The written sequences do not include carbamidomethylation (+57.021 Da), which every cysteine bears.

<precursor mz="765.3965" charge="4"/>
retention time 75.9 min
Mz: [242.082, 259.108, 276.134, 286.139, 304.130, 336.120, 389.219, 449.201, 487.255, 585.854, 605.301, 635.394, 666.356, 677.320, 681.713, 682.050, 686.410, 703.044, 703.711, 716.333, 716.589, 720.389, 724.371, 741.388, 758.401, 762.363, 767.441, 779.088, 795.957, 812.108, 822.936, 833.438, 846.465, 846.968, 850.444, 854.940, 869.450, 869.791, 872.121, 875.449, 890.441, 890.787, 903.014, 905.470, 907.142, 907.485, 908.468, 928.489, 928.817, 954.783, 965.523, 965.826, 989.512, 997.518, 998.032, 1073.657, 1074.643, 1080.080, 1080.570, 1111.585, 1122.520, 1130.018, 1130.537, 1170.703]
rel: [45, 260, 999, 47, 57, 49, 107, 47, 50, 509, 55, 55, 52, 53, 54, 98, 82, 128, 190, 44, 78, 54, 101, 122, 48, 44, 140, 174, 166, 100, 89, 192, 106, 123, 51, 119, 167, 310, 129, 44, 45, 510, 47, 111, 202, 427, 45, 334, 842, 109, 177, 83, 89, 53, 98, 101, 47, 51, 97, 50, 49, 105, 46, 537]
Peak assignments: y15++ 854.940; y16++ 905.470; y18++ 997.518; y19+++ 703.044; y20++ 1111.585; y20+++ 741.388; y21+++ 779.088; y22+++ 833.438; y24+++ 890.787; y25+++ 928.489; b2 276.134; b3 389.219; b24+++ 875.449; y15-CH4SO++ 822.936; y18-CH4SO++ 965.523; b2-NH3 259.108; b20-H2O++ 1080.080; b20-NH3++ 1080.570; int. IGD 286.139; int. GDY 336.120; int. IGDY 449.201; y25+++ iso1 928.817
Candidate: FQIGDYLDIAITPPNRAPPPSGRM[+15.9949]RPY
Chance of being right: 90%
Mods: oxidation on M24
Monoisotopic mass: 3057.5495 Da
Precursor error: +2.4 ppm
From protein: Histone deacetylase complex subunit SAP18 (SAP18, O00422)
Location: 127-153
Species: Homo sapiens
Measured neutral mass: 3057.557 Da
Order not fixed by the main ion series: F1-Q2, G4-D5, A10-I11, P13-M24, R25-Y27

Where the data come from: Sample from Homo sapiens. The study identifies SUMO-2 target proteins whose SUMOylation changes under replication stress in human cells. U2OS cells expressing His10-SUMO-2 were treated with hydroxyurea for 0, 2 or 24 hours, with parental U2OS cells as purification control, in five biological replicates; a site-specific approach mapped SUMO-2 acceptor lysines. Fragmentation technique: HCD.